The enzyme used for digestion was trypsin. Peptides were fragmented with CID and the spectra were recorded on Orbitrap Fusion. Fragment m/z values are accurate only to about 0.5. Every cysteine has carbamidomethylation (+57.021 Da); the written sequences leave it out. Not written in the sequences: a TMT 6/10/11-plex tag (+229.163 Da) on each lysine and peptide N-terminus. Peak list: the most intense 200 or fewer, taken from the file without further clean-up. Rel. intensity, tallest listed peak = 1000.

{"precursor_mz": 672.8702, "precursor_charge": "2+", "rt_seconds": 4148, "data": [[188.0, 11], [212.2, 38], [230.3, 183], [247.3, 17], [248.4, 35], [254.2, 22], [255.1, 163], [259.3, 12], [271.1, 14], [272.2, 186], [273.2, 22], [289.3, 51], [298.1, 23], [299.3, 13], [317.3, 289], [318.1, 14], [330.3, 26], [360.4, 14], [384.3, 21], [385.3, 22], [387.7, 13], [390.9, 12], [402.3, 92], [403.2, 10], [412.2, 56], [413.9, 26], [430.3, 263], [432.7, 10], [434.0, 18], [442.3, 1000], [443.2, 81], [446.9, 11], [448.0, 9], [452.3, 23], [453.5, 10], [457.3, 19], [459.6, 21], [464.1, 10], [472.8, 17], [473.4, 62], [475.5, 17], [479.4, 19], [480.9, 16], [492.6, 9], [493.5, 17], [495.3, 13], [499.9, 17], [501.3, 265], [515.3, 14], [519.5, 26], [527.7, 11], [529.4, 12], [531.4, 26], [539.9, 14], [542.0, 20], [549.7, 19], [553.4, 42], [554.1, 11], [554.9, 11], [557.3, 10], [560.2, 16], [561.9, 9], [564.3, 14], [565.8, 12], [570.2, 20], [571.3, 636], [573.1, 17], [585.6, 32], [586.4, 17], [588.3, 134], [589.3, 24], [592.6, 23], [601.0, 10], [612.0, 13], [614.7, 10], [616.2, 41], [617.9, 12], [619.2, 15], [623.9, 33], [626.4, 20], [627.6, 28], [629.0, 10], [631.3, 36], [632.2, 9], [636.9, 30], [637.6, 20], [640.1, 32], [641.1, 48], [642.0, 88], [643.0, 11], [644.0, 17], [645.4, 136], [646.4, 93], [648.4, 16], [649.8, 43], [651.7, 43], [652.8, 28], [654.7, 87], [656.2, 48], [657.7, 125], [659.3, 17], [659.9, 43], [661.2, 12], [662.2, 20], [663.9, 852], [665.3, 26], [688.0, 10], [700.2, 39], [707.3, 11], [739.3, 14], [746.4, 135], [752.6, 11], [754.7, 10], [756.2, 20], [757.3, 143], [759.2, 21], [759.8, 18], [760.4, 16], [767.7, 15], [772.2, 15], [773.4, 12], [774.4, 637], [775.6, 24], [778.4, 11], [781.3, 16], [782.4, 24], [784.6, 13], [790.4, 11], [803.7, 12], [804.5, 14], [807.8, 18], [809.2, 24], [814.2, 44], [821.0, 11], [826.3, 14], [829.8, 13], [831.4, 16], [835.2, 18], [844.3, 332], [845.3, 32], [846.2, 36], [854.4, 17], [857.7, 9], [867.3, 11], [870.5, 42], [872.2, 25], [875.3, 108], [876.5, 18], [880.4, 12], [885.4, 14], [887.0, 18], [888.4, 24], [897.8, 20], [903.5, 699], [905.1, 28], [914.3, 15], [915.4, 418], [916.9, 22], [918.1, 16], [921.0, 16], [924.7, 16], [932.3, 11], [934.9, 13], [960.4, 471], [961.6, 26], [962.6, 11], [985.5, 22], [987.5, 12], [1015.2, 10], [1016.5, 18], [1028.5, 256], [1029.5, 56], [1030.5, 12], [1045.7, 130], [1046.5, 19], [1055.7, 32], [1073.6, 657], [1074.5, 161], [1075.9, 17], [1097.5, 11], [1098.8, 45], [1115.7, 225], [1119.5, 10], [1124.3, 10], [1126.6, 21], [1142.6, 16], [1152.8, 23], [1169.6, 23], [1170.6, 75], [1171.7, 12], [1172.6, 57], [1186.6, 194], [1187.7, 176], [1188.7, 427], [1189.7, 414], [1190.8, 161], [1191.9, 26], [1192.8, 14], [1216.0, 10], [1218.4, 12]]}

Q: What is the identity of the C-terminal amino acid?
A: Arginine (R)

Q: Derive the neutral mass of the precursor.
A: 1343.726 Da = 2 × (m/z − 1.00728).

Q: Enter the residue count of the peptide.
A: 11 residues in total.

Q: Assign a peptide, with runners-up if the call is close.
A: SLASGEEGIPR - very high

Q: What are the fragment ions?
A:
254.2: y(2)-H2O
255.1: y(2)-NH3
272.2: y(2)
289.3: a(1)
317.3: b(1)
385.3: y(3)
402.3: a(2)
412.2: b(2)-H2O
430.3: b(2)
442.3: y(4)
443.2: y(4) isotope
501.3: b(3)
553.4: y(5)-H2O
571.3: y(5)
588.3: b(4)
589.3: b(4) isotope
645.4: b(5)
663.9: precursor-H2O++
746.4: a(6)
757.3: y(7)
774.4: b(6)
775.6: b(6) isotope
844.3: y(8)
845.3: y(8) isotope
903.5: b(7)
915.4: y(9)
960.4: b(8)
961.6: b(8) isotope
1028.5: y(10)
1029.5: y(10) isotope
1073.6: b(9)
1074.5: b(9) isotope
1170.6: b(10)
1171.7: b(10) isotope

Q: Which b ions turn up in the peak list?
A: b1, b2, b3, b4, b5, b6, b7, b8, b9 and b10.

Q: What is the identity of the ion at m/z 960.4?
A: Peak at m/z 960.4, assigned b(8): the first 8 residues (SLASGEEG), charge 1+.

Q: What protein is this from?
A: Uncharacterized protein (PAPYR_4716, A0ABQ8UPZ4), residues 175 to 185.

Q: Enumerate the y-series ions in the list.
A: y2, y3, y4, y5, y7, y8, y9 and y10.